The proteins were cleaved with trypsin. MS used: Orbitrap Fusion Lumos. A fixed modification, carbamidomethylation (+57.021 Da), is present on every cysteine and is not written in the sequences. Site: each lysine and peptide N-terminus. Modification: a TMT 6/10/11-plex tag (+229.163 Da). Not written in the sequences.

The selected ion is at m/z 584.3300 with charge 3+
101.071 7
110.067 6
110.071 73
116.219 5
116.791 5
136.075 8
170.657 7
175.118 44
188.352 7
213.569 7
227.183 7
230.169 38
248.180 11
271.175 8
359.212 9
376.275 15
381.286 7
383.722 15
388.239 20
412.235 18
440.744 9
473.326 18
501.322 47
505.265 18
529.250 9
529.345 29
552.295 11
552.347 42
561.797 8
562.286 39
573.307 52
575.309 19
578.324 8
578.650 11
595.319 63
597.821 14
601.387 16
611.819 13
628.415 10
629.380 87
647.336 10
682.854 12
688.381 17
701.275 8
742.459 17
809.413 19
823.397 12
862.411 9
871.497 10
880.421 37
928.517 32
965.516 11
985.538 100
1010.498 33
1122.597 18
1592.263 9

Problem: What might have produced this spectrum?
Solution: ASIQHGGENVAAVLR
Confidence: 0.99
Runners-up: none close

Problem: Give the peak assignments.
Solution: 175.118 is y1, 529.345 is y5, 628.415 is y6, 742.459 is y7, 871.497 is y8, 928.517 is y9, 985.538 is y10, 1122.597 is y11, 561.797 is y11(2+), 388.239 is b2, 501.322 is b3, 629.380 is b4, 383.722 is b5(2+), 412.235 is b6(2+), 440.744 is b7(2+), 505.265 is b8(2+), 562.286 is b9(2+), 611.819 is b10(2+), 647.336 is b11(2+), 682.854 is b12(2+), 271.175 is y2-17, 473.326 is a3, 601.387 is a4, 578.324 is precursor-18(3+), 578.650 is precursor-17(3+), 101.071 is Imm-Q, 110.071 is Imm-H, 230.169 is tag ion

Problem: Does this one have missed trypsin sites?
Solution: None.

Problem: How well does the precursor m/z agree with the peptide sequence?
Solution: Theoretical m/z = 584.3302, thus error = -0.4 ppm.